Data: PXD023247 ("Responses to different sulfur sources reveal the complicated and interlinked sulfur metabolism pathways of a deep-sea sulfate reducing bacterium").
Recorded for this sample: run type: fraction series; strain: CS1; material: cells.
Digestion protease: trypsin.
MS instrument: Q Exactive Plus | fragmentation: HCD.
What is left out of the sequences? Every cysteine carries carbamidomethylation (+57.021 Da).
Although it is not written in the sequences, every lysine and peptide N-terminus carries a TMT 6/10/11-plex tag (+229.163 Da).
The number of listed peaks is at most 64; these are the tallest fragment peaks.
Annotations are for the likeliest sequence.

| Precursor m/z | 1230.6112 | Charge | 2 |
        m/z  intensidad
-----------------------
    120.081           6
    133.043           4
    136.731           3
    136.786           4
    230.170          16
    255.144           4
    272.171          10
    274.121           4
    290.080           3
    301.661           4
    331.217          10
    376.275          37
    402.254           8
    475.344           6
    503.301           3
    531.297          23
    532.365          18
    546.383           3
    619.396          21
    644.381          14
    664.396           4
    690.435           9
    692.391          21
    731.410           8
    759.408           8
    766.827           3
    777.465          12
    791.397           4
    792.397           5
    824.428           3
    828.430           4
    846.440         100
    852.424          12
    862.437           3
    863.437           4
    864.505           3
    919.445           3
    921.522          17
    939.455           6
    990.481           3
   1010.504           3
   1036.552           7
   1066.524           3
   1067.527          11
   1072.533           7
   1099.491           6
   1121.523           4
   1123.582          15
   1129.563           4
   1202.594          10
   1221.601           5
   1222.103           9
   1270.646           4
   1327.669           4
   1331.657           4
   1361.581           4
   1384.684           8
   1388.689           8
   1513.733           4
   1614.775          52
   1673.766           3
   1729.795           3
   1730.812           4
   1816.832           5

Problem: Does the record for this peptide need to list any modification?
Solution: Negative.

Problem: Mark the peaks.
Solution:
y2 +PR	272.171
y6	759.408
y7 +C	919.445
y8 +A	990.481
y9 +M	1121.523
y11 +PI	1331.657
y12 +G	1388.689
y14 +PE	1614.775
y15 +D	1729.795
y16 +S	1816.832
b1 +T	331.217
b2 +A	402.254
b3 +E	531.297
b4 +L	644.381
b5 +S	731.410
b6 +D	846.440
b8 +PE	1072.533
b9 +G	1129.563
y2-NH3	255.144
b6-H2O	828.430
a3	503.301
precursor-H2O 2+	1221.601
precursor-NH3 2+	1222.103
imm. C(cam)	133.043
cleaved tag	230.170
y15 13C	1730.812

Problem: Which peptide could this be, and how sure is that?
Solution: TAELSDPEGPIMACPYNIPR
Confidence: near certain

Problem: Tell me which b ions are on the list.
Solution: b1, b2, b3, b4, b5, b6, b8 and b9.

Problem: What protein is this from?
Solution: Formate dehydrogenase (DQK91_10885, A0A6P1ZG33), residues 108 to 127.

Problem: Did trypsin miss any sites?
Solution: No site was missed.

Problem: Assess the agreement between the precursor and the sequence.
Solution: Calc. m/z 1230.6087, error +2.1 ppm.